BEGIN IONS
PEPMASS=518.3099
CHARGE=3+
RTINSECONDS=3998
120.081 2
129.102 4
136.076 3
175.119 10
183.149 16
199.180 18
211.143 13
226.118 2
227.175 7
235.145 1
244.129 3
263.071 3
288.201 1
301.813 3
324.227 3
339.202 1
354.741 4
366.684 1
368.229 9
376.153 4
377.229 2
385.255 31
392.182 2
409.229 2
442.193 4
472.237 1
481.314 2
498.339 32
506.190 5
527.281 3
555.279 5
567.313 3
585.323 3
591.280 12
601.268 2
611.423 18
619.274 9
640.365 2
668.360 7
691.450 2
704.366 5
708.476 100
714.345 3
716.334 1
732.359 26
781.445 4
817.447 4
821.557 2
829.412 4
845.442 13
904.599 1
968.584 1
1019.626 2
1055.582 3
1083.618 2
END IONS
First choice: LLDKDM(+15.99)IPIIPLR, probability 99%
Error: +1.3 ppm
Bond coverage: 10 of 12
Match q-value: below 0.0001
Stretches of unproven order: D3-K4
Marked peaks: 175.12 (y1), 183.15 (IP-CO internal), 199.18 (a2), 211.14 (IP internal), 227.18 (b2), 244.13 (DK internal), 263.07 (DM(+15.99) internal), 288.20 (y2), 324.23 (IPI internal), 354.74 (y6++), 366.68 (b6++), 368.23 (y3-NH3), 376.15 (DM(+15.99)I internal), 385.26 (y3), 472.24 (LDKD internal), 481.31 (y4-NH3), 498.34 (y4), 506.19 (DKDM(+15.99) internal), 567.31 (b5-H2O), 585.32 (b5), 611.42 (y5), 668.36 (b6-CH4SO), 691.45 (y6-NH3), 704.37 (a6), 708.48 (y6), 714.35 (b6-H2O), 732.36 (b6), 781.45 (b7-CH4SO), 817.45 (a7), 821.56 (y7), 845.44 (b7), 904.60 (y8-CH4SO), 1019.63 (y9-CH4SO), 1055.58 (b9), 1083.62 (y9)

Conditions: The sample under study is from Sordaria macrospora. The sample: strain: R19027 (wild type); genotype: wild type; genome: PRJNA391581; material: mycelium; time: 7 days; medium: BMM liquid medium; method: trypsin digestion, pH 8. Protease used: trypsin.